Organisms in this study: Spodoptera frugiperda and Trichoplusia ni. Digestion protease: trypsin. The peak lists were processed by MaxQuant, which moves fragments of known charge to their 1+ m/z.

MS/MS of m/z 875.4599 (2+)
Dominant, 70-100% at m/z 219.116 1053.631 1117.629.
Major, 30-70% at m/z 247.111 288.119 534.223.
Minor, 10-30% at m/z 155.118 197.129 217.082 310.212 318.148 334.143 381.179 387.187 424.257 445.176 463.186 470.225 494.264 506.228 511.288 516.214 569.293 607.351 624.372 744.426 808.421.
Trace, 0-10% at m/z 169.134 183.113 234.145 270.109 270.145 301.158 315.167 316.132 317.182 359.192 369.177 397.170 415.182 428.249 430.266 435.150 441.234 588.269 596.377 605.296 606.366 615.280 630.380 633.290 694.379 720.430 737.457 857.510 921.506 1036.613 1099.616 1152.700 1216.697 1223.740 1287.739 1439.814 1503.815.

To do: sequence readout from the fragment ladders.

The 2+ precursor at m/z 875.4599 corresponds to a neutral mass of 1748.905 Da.

Starting from water plus a proton (19.018), the y series reads from the C-terminus:
y2 234.145: +215.127 = possibly K + S
y3 381.179: +147.034 = M(+15.99)
y4 494.264: +113.085 = L/I
y5 607.351: +113.087 = L/I
y6 694.379: +87.028 = S
y7 808.421: +114.042 = N
y8 921.506: +113.085 = L/I
y10 1117.629: +196.123 = possibly P + V
y11 1216.697: +99.068 = V
y12 1287.739: +71.042 = A
y14 1503.815: +216.076 = possibly D + T, or E + S
Step from the last y ion to MH+: 246.10 = possibly M(+15.99) + V

b series from the N-terminal end, starting value H+ (1.007):
b2 247.111: +246.104 = possibly M(+15.99) + V
b3 334.143: +87.032 = S
b4 463.186: +129.043 = E
b5 534.223: +71.037 = A
b6 633.290: +99.067 = V

So far the sequence reads <gap 246.104>SEAV<gap 196.123>LNSLLM[Oxidation]<gap 215.127>, with masses in place of the unread parts. Each L may be isoleucine.

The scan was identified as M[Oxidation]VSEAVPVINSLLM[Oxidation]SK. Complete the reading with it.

246.104 = M[Oxidation]V (calculated 246.104)
196.123 = PV (calculated 196.121)
215.127 = SK (calculated 215.127)
The peptide's calculated mass is 1748.905 Da.

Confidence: very strong, 99%
Peak annotations: 169.134 is int VP-CO; 183.113 is b_2-CH4SO+; 197.129 is int VP; 217.082 is int SE; 219.116 is a_2+; 234.145 is y_2+; 247.111 is b_2+; 270.109 is int SEA-H2O; 270.145 is b_3-CH4SO+; 288.119 is int SEA; 310.212 is int PVI; 315.167 is int INS; 316.132 is b_3-H2O+; 317.182 is y_3-CH4SO+; 334.143 is b_3+; 381.179 is y_3+; 387.187 is int VSEA; 424.257 is int PVIN; 428.249 is int INSL; 430.266 is y_4-CH4SO+; 445.176 is b_4-H2O+; 463.186 is b_4+; 470.225 is b_5-CH4SO+; 494.264 is y_4+; 506.228 is a_5+; 511.288 is int PVINS; 516.214 is b_5-H2O+; 534.223 is b_5+; 569.293 is b_6-CH4SO+; 605.296 is a_6+; 607.351 is y_5+; 615.280 is b_6-H2O+; 624.372 is int PVINSL; 630.380 is y_6-CH4SO+; 633.290 is b_6+; 694.379 is y_6+; 744.426 is y_7-CH4SO+; 808.421 is y_7+; 857.510 is y_8-CH4SO+; 921.506 is y_8+; 1053.631 is y_10-CH4SO+; 1099.616 is y_10-H2O+; 1117.629 is y_10+; 1152.700 is y_11-CH4SO+; 1216.697 is y_11+; 1223.740 is y_12-CH4SO+; 1287.739 is y_12+; 1439.814 is y_14-CH4SO+; 1503.815 is y_14+